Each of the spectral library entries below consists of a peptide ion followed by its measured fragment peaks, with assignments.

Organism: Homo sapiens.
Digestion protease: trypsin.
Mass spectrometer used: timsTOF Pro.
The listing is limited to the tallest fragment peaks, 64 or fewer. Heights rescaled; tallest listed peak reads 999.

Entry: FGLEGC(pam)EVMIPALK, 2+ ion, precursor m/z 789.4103
- 267.152 = 418
- 295.144 = 217
- 311.135 = 127
- 333.179 = 188
- 364.150 = 137
- 378.134 = 423
- 420.194 = 114
- 428.289 = 999 "y4"
- 446.264 = 135
- 447.225 = 167 "b4"
- 470.231 = 135
- 479.173 = 146
- 482.236 = 166
- 491.216 = 155
- 541.370 = 249 "y5"
- 566.265 = 150
- 567.280 = 412
- 576.268 = 110
- 606.305 = 103
- 608.235 = 334
- 611.279 = 138
- 626.255 = 140
- 627.342 = 131
- 634.791 = 116
- 658.407 = 105
- 672.410 = 272 "y6"
- 674.319 = 109
- 678.304 = 154 "b6"
- 692.332 = 104
- 695.337 = 264
- 703.319 = 126
- 708.325 = 149
- 721.310 = 103
- 733.369 = 158
- 739.332 = 146
- 750.413 = 101
- 757.383 = 106
- 771.476 = 348 "y7"
- 781.866 = 258
- 782.366 = 273
- 823.982 = 167
- 833.350 = 129
- 842.403 = 617
- 847.460 = 109
- 872.511 = 175
- 900.523 = 363 "y8"
- 909.034 = 108
- 909.524 = 134
- 937.476 = 114
- 955.487 = 333
- 973.549 = 109
- 974.056 = 178
- 977.494 = 386
- 978.476 = 219
- 986.551 = 163
- 1070.514 = 259
- 1074.571 = 121 "y9"
- 1095.499 = 117
- 1131.593 = 456 "y10"
- 1133.578 = 148
- 1134.610 = 108
- 1185.539 = 336
- 1191.638 = 121
- 1286.582 = 408
How sure: high, 99%

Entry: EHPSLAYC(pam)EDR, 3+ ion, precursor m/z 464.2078
- 199.113 = 87
- 209.092 = 75
- 290.152 = 57 "y2"
- 330.175 = 129
- 352.803 = 74
- 353.042 = 94
- 361.103 = 96
- 363.098 = 103
- 365.237 = 70
- 369.228 = 86
- 376.534 = 92
- 381.169 = 87
- 389.156 = 73
- 404.451 = 122
- 405.223 = 66
- 419.190 = 77 "y3"
- 424.143 = 98
- 433.186 = 143 "b4-H2O"
- 437.112 = 78
- 451.191 = 103 "b4"
- 460.247 = 58
- 521.990 = 63
- 522.177 = 125
- 522.205 = 64
- 523.201 = 99
- 529.266 = 68
- 532.283 = 113
- 537.095 = 110
- 543.705 = 77
- 545.264 = 86
- 547.270 = 115
- 560.756 = 96
- 561.240 = 72
- 564.278 = 97 "b5"
- 571.328 = 61
- 571.339 = 65
- 573.791 = 66
- 575.219 = 68 "y4-H2O"
- 576.215 = 70 "y4-NH3"
- 580.737 = 93
- 583.266 = 93
- 593.235 = 999 "y4"
- 596.233 = 77
- 597.274 = 127
- 613.222 = 59
- 620.315 = 128
- 633.135 = 83
- 634.366 = 65
- 635.313 = 340 "b6"
- 642.302 = 77
- 643.313 = 85
- 643.333 = 108
- 669.334 = 69
- 686.260 = 73
- 694.330 = 56
- 756.294 = 353 "y5"
- 758.334 = 74
- 759.299 = 65
- 790.311 = 54
- 799.381 = 120
- 827.333 = 64 "y6"
- 827.346 = 77
- 886.437 = 58
- 949.425 = 59
How sure: high, 99%

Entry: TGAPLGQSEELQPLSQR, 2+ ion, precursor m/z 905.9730
- 390.213 = 87 "y3"
- 412.256 = 57 "a5"
- 440.195 = 157
- 440.249 = 99 "b5"
- 447.253 = 98
- 458.205 = 163
- 460.182 = 59
- 462.726 = 62
- 510.229 = 57
- 553.279 = 64
- 600.345 = 514 "y5"
- 608.303 = 79 "b7-NH3"
- 625.328 = 109 "b7"
- 648.313 = 180
- 668.373 = 55
- 688.344 = 76
- 693.373 = 97
- 704.384 = 67
- 705.329 = 533
- 715.850 = 59
- 720.815 = 54
- 728.398 = 267 "y6"
- 765.275 = 77
- 774.239 = 57
- 775.269 = 122
- 775.380 = 225
- 782.918 = 84
- 791.416 = 369 "y14^2"
- 792.267 = 198
- 792.361 = 999
- 794.364 = 163
- 804.818 = 56
- 826.400 = 74
- 826.931 = 76 "y15^2"
- 834.304 = 76
- 841.376 = 76
- 861.417 = 60
- 875.899 = 58
- 882.897 = 57
- 887.346 = 134
- 891.889 = 58
- 896.397 = 216
- 896.896 = 288
- 897.378 = 71
- 898.446 = 59
- 907.930 = 94
- 907.976 = 120
- 908.427 = 219
- 919.494 = 61
- 947.397 = 71
- 970.523 = 65 "y8"
- 1000.422 = 135
- 1003.422 = 78
- 1018.443 = 112
- 1018.515 = 88
- 1099.566 = 81 "y9"
- 1100.545 = 90
- 1125.467 = 103
- 1153.516 = 56
- 1186.590 = 64
- 1186.614 = 77 "y10"
- 1211.587 = 89 "b12"
- 1238.549 = 176
- 1348.686 = 55
How sure: high, 99%

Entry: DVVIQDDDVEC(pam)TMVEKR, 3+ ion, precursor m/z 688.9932
- 215.105 = 104 "b2"
- 242.156 = 82
- 266.662 = 80
- 303.215 = 221 "y2"
- 314.174 = 455 "b3"
- 342.098 = 102
- 346.089 = 108 "DDD internal"
- 383.698 = 93
- 386.710 = 74
- 399.149 = 101
- 427.256 = 113 "b4"
- 428.262 = 142
- 432.260 = 207 "y3"
- 435.241 = 73
- 444.776 = 134
- 445.150 = 81
- 456.134 = 141
- 457.119 = 171
- 474.149 = 199 "QDDD internal"
- 481.243 = 77
- 484.242 = 99
- 486.304 = 98
- 518.276 = 79
- 528.192 = 175
- 531.327 = 380 "y4"
- 533.754 = 97 "y8^2"
- 566.314 = 72
- 569.340 = 78
- 573.212 = 297
- 576.287 = 105
- 578.932 = 121
- 584.721 = 78
- 585.266 = 122
- 587.228 = 157
- 640.806 = 140 "y10^2"
- 662.368 = 503 "y5"
- 666.359 = 567
- 685.241 = 74
- 686.305 = 99
- 691.727 = 75
- 698.313 = 244 "y11^2"
- 698.827 = 80
- 703.259 = 88
- 746.821 = 99 "y12-H2O^2"
- 755.828 = 762 "y12^2"
- 763.414 = 439 "y6"
- 779.445 = 351
- 780.439 = 80
- 801.851 = 113
- 810.855 = 264 "y13-H2O^2"
- 811.348 = 852 "y13-NH3^2"
- 819.862 = 999 "y13^2"
- 858.884 = 101
- 867.905 = 105 "y14-NH3^2"
- 876.404 = 640 "y14^2"
- 881.882 = 93
- 917.417 = 93 "y15-NH3^2"
- 925.939 = 498 "y15^2"
- 937.460 = 948 "y7"
- 1006.572 = 242
- 1066.496 = 452 "y8"
- 1068.486 = 87
- 1165.570 = 236 "y9"
- 1510.660 = 99 "y12"
How sure: high, 99%

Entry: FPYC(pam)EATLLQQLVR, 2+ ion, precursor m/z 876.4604
- 261.161 = 155
- 284.153 = 164
- 286.140 = 486
- 330.148 = 204
- 385.211 = 161
- 408.194 = 305 "b3"
- 409.248 = 248
- 415.172 = 166
- 435.186 = 212
- 443.673 = 171
- 469.249 = 190
- 484.695 = 155
- 503.247 = 201
- 505.289 = 221
- 506.170 = 153
- 562.250 = 143
- 565.214 = 207
- 582.244 = 247 "b4"
- 619.252 = 219
- 621.250 = 154
- 631.306 = 284
- 633.321 = 177
- 643.386 = 724 "y5"
- 649.322 = 263
- 653.301 = 160
- 664.359 = 198 "y11-NH3^2"
- 697.343 = 208
- 721.218 = 147
- 734.371 = 155
- 748.386 = 159
- 755.416 = 237
- 756.474 = 538 "y6"
- 763.350 = 176
- 769.853 = 172
- 791.226 = 160
- 792.469 = 152
- 802.928 = 999 "y13^2"
- 803.454 = 188
- 803.913 = 160
- 807.387 = 143
- 854.917 = 193
- 857.111 = 185
- 858.941 = 155
- 867.460 = 242 "p-H2O^2"
- 867.932 = 191 "p-NH3^2"
- 868.446 = 190
- 869.560 = 382 "y7"
- 895.008 = 152
- 930.531 = 210
- 970.604 = 465 "y8"
- 1005.487 = 335
- 1006.504 = 349
- 1041.635 = 631 "y9"
- 1043.622 = 146
- 1043.649 = 194
- 1104.556 = 358
- 1166.617 = 569
- 1170.669 = 207 "y10"
- 1207.628 = 282
- 1267.640 = 144
- 1324.623 = 150
- 1344.748 = 279 "y11"
- 1368.672 = 225
- 1369.658 = 192
How sure: high, 99%